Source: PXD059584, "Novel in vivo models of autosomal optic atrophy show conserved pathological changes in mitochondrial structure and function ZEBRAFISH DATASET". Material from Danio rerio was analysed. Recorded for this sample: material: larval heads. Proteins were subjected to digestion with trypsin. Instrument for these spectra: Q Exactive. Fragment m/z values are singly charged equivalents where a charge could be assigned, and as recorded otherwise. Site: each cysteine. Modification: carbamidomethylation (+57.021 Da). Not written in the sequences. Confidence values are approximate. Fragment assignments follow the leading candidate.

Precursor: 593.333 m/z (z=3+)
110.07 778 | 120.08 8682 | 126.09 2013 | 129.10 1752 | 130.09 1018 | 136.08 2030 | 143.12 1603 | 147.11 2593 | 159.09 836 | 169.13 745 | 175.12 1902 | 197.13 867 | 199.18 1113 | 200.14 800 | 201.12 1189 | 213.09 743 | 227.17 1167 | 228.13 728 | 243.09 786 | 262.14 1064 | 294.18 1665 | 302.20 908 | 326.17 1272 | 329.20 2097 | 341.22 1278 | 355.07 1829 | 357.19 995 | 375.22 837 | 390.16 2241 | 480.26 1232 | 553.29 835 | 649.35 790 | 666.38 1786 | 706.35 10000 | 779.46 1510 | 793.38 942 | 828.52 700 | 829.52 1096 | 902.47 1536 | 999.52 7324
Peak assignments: y1+ +R 175.12, y4+ +SAF 480.26, y6+ +PE 706.35, y8+ +PV 902.47, y9+ +P 999.52, b2+ +IL 227.17, b3+ +N 341.22, b5+ +PD 553.29, b6+ +L 666.38, b7+ +I 779.46, b6-NH3+ 649.35, a2+ 199.18, int(PV-CO) 169.13, int(PV) 197.13, int(LN-CO) 200.14, int(PD) 213.09, int(LN) 228.13, int(PPV) 294.18, int(PDL) 326.17, imm(F) 120.08
Candidate: ILNPDLIPPVPESAFR - almost certain, 99%
PTMs: none
Elemental formula: C83H132N20O23
Theoretical neutral mass: 1776.9774 Da
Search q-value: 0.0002
Residues the ladder does not order: P4-D5, P9-V10, P11-E12, S13-F15